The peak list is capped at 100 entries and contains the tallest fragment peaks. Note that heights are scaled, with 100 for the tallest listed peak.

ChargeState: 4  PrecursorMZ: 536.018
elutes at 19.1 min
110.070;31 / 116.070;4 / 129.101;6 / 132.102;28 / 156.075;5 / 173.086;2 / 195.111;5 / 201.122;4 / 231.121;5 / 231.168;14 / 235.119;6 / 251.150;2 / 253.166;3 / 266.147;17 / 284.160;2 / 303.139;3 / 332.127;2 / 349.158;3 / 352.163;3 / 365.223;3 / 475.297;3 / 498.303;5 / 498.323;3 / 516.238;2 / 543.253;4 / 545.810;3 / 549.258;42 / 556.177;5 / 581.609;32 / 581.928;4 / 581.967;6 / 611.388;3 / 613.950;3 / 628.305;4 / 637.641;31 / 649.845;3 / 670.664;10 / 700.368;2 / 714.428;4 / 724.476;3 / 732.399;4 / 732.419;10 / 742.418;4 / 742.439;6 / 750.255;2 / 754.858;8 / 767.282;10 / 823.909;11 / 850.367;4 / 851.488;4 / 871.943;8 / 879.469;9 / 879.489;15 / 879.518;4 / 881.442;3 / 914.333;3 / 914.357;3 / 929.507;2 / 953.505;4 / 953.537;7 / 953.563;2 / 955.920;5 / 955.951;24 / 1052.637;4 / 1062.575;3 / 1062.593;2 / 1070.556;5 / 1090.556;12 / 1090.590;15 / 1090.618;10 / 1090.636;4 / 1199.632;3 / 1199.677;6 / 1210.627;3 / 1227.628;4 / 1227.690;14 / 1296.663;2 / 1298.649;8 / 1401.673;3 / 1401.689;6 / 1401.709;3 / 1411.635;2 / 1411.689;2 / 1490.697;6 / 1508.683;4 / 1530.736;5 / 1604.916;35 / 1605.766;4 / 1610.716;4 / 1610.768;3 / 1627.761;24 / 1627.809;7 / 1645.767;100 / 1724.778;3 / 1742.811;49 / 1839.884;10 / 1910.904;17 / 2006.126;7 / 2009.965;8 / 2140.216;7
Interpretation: HPDRIIFPNHACEDPPAVL [0.99]
Mods: none
Molecular formula: C96H145N27O27S
Calculated mass: 2140.0524 Da
Explained intensity: 61%
Bond coverage: 13 of 18
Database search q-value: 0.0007
Protein match: Low-density lipoprotein receptor-related protein 10 (LRP10, Q7Z4F1)
Taxon: Homo sapiens
Neutral mass: 2140.043 Da
Marked peaks: 132.102 (y(1)); 231.168 (y(2)); 235.119 (b(2)); 732.419 (b(6)); 879.489 (b(7)); 1090.590 (b(9)); 1227.628 (b(10)); 649.845 (b(11)²⁺); 1401.689 (b(12)); 1530.736 (b(13)); 1645.767 (b(14)); 549.258 (b(14)³⁺); 1742.811 (b(15)); 581.609 (b(15)³⁺); 1839.884 (b(16)); 613.950 (b(16)³⁺); 1910.904 (b(17)); 955.951 (b(17)²⁺); 637.641 (b(17)³⁺); 2009.965 (b(18)); 670.664 (b(18)³⁺); 1210.627 (b(10)-NH3); 1627.761 (b(14)-H2O); 1724.778 (b(15)-H2O); 851.488 (a(7)); 1062.593 (a(9)); 1199.632 (a(10)); 195.111 (internal-PP); 266.147 (internal-PPA); 349.158 (internal-PNH); 365.223 (internal-PPAV); 498.303 (internal-DRII); 742.418 (internal-PDRIIF); 110.070 (imm H)

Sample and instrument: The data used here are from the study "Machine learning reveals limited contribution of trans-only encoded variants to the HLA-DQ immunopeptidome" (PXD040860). Species: Homo sapiens. Conditions of this sample: run type: fraction series; strain: IHW09060; material: HLA-homozygous B lymphoblastoid cells; medium: RPMI with 15% fetal bovine serum and sodium pyruvate; extract: HLA-DQ-bound peptides (SPVL3 antibody affinity eluate); fraction: RP-HPLC fraction 22. Sample preparation did not include digestion with a protease. Instrument = TripleTOF 5600.